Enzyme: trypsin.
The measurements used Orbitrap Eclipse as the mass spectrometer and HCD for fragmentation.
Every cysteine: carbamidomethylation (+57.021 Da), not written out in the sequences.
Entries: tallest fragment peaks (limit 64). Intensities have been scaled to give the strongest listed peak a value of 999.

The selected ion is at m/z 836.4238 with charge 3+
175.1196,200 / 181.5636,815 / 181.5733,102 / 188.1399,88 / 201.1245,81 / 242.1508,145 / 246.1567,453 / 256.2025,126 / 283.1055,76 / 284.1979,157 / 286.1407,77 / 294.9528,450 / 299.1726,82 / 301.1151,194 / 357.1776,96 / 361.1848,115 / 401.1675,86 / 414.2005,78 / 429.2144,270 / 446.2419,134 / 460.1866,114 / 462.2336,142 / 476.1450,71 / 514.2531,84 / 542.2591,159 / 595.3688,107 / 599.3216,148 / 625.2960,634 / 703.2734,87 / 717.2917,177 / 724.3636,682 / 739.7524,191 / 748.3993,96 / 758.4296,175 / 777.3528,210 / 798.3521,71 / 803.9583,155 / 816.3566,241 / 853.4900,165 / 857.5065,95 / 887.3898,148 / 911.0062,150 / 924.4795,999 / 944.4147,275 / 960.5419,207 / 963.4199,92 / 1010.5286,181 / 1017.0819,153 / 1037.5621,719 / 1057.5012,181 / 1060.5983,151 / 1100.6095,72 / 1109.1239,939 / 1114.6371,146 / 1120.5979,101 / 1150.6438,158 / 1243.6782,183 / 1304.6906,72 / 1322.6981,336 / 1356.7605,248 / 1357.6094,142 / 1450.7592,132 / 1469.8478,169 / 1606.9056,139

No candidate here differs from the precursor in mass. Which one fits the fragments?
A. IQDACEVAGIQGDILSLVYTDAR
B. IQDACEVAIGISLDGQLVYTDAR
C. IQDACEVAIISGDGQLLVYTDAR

A, sequence IQDACEVAGIQGDILSLVYTDAR.

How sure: 0.99
Assignments:
ion	m/z
y1 +R	175.1196
y2 +A	246.1567
y3 +D	361.1848
y4 +T	462.2336
y5 +Y	625.2960
y6 +V	724.3636
y8 +SL	924.4795
y9 +L	1037.5621
y10 +I	1150.6438
y12 +GD	1322.6981
y13 +Q	1450.7592
b2 +IQ	242.1508
b3 +D	357.1776
b6 +ACE	717.2917
b7 +V	816.3566
b8 +A	887.3898
b9 +G	944.4147
b10 +I	1057.5012
b13 +QGD	1357.6094
y12-H2O	1304.6906
b7-H2O	798.3521
internal-LS	201.1245
internal-GDI	286.1407
internal-GIQ	299.1726
internal-QGD	301.1151
internal-IQGD	414.2005
internal-ACEV	460.1866
internal-DACE	476.1450